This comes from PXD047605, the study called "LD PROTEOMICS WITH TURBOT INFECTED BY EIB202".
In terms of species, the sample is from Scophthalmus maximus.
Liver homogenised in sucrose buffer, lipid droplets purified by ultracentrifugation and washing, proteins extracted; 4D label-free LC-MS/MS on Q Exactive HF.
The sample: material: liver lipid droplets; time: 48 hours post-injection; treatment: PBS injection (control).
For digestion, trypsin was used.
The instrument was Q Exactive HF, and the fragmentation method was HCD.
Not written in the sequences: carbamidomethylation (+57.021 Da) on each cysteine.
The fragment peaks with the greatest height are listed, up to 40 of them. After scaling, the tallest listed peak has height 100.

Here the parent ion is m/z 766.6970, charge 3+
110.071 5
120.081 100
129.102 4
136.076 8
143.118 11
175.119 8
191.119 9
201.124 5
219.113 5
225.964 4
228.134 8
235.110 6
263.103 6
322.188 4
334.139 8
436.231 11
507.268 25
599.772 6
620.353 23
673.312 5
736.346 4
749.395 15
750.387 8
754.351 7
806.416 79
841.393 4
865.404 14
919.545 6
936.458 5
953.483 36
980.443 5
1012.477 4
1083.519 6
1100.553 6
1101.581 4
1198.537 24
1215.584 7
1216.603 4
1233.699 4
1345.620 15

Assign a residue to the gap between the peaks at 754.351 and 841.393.
The gap comes to 87.042. The residue that fits is serine (S), residue mass 87.032.

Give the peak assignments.
ion	m/z
Imm-H	110.07
Imm-F	120.08
y_1	175.12
a_2	191.12
internal SL	201.12
b_2	219.11
internal FD-CO	235.11
internal FD	263.10
y_2	322.19
b_3	334.14
y_3	436.23
y_4	507.27
b_11^2	599.77
y_5	620.35
b_12^2	673.31
b_7-H2O	736.35
y_6	749.40
b_7	754.35
y_7	806.42
b_8	841.39
b_9-H2O	936.46
y_8	953.48
b_18-NH3^2	980.44
b_10	1083.52
y_9	1100.55
b_11	1198.54
y_10	1215.58
b_12	1345.62

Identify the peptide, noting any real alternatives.
AFDPHSVSLEDFFGELANFR
P(correct): 0.99